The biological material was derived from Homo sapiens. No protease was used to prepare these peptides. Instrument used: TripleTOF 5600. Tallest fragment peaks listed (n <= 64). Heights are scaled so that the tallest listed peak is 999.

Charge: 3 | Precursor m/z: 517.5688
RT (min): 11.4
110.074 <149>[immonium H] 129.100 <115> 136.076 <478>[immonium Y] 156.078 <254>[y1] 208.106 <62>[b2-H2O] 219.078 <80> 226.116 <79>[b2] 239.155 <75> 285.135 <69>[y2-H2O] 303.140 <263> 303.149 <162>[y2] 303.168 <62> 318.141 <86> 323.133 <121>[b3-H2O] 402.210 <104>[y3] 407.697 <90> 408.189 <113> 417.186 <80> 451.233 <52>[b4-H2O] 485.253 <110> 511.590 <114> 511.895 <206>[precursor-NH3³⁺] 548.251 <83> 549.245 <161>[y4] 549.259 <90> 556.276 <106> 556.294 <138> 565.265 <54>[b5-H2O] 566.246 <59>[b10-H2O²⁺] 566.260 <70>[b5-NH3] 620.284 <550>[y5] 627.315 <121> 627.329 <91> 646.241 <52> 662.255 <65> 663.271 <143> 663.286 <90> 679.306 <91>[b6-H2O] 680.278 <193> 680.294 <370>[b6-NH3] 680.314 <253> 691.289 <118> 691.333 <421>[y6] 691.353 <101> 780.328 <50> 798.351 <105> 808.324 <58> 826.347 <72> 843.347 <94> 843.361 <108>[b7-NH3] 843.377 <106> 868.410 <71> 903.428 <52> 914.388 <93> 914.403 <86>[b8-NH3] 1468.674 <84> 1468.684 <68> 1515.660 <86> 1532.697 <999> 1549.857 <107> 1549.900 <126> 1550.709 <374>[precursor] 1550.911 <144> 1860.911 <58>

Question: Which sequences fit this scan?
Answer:
1) QPDKNNYAAM(+15.99)VFH - very high

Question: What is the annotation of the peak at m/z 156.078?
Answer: For m/z 156.078, the assignment is y1: the last residue (H), charge 1+.

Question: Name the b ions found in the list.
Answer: b2.

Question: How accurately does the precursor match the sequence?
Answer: Taking 517.5734 as the calculated m/z, the error equals -8.9 ppm.

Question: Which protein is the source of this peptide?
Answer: Voltage-gated hydrogen channel 1 (HVCN1, Q96D96), residues 128 to 140.